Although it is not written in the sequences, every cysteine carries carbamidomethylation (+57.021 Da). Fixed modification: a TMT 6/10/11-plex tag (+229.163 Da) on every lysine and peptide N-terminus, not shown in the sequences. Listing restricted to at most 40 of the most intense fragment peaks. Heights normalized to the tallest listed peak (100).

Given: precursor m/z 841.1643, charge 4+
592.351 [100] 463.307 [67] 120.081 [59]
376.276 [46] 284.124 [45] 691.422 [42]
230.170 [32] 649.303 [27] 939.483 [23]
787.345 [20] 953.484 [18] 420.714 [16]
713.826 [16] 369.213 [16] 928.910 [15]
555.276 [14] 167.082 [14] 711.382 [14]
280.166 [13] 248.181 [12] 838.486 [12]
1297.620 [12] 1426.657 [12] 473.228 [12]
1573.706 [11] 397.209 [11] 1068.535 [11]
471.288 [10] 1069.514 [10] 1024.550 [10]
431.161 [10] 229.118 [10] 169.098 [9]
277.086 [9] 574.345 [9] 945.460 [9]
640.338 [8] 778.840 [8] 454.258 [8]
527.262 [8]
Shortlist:
#1 HCIAEVENDEM[+15.9949]PADLPSLAADFVESK - high, 98%
Modified residues: oxidation on M11; Calculated monoisotopic mass: 3360.6260 Da; Error: +0.6 ppm; Backbone bonds with an ion: 16 of 25; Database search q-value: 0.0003; From protein: Albumin (ALB, P02768); Protein positions: 312-337; Observed mass: 3360.628 Da; Order not fixed by the main ion series: H1-C2, N8-D9, P12-D14, L15-A19, A20-D21
Fragment annotation: 120.081 (immonium F), 169.098 (PA internal), 229.118 (EV internal), 230.170 (intact tag), 277.086 (EM[+15.9949] internal), 284.124 (PAD internal), 369.213 (PSLA internal), 376.276 (y1), 397.209 (PADL internal), 420.714 (b5^2), 431.161 (M[+15.9949]PAD internal), 463.307 (y2), 527.262 (b2), 555.276 (PSLAAD internal), 574.345 (y3-H2O), 592.351 (y3), 640.338 (b3), 649.303 (b9^2), 691.422 (y4), 711.382 (b4), 713.826 (b10^2), 778.840 (b11-NH3^2), 787.345 (b11^2), 838.486 (y5), 928.910 (b14^2), 939.483 (b6), 1024.550 (y7), 1068.535 (b7), 1297.620 (b9), 1426.657 (b10), 1573.706 (b11)

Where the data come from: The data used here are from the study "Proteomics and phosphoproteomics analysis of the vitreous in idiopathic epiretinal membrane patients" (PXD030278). Sampled organism(s): Homo sapiens. The sample: material: vitreous humor. The digesting enzyme was trypsin. Instrument: Orbitrap Exploris 480; fragmentation: HCD.